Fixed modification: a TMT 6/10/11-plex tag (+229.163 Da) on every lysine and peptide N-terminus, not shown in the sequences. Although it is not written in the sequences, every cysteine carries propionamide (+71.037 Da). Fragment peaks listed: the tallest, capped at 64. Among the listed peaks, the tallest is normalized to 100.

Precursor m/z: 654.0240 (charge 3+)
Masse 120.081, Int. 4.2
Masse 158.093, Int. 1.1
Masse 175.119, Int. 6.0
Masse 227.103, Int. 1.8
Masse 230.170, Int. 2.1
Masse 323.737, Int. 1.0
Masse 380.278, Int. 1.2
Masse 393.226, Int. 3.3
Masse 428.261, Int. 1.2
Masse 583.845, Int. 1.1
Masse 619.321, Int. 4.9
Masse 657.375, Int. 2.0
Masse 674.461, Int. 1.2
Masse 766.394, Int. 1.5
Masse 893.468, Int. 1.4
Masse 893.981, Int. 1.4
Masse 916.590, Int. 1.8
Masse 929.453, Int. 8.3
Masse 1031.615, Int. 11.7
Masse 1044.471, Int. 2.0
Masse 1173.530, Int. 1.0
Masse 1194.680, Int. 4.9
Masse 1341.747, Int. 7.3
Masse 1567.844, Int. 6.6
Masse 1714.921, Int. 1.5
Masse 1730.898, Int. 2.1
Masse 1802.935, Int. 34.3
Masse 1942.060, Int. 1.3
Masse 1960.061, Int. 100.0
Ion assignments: y1 +R at 175.12, y3 +FA at 393.23, y5 +PE at 619.32, y6 +F at 766.39, y7 +Y at 929.45, y9 +ED at 1173.53, b2 +SK at 674.46, b4 +IE at 916.59, b5 +D at 1031.62, b6 +Y at 1194.68, b7 +F at 1341.75, b9 +PE at 1567.84, b10 +F at 1714.92, y1-NH3 at 158.09, precursor at 1960.06, immonium F at 120.08, tag ion at 230.17
Call: SKIEDYFPEFAR
Confidence: 0.99
Modified residues: only the fixed ones
Molecular formula: C86[13C]8H140N18[15N]2O25
Explained intensity: 77%
Bonds covered: 9 of 11
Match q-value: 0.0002
Order taken from the database: S1-K2, P8-E9

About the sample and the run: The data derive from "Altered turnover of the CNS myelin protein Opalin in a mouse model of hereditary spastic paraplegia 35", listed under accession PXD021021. The sample comes from Mus musculus. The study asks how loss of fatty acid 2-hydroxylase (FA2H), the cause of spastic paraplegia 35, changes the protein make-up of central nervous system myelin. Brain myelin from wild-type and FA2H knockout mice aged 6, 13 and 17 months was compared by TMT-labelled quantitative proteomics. Proteolysis was carried out with trypsin. MS used: LTQ Orbitrap Velos. Fragments with a clear isotope pattern were recalculated as singly charged ions.